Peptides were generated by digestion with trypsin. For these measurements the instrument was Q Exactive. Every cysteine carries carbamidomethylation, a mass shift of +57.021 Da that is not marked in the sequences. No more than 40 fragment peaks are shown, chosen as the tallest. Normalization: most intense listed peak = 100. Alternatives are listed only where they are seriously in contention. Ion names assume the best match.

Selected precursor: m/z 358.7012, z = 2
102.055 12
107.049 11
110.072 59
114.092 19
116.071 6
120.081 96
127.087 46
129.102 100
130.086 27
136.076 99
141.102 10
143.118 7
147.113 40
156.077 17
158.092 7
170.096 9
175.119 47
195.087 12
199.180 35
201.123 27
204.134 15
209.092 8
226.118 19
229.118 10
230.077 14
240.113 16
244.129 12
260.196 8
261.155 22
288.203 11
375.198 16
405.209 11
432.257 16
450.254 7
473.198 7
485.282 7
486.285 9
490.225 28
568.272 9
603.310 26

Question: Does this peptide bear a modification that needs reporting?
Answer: No, nothing to report.

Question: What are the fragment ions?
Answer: 147.11 = y1 +K, 204.13 = y2 +G, 261.16 = y3 +G, 375.20 = y4 +N, 490.23 = y5 +D, 603.31 = y6 +L, 129.10 = y1-H2O, 130.09 = y1-NH3, 244.13 = y3-NH3, 473.20 = y5-NH3, 199.18 = a2

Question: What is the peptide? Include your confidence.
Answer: ILDNGGK (secure, 99%)

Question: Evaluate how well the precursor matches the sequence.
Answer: m/z (calc) = 358.7005; error = +1.9 ppm.

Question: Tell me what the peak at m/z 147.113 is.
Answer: m/z 147.113 is assigned as y1, that is, the last residue (K), charge 1+.

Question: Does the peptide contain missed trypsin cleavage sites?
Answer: There are none.

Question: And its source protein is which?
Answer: Collagen alpha-1(XIV) chain (COL14A1, A0A9L0RD15), residues 1320 to 1326.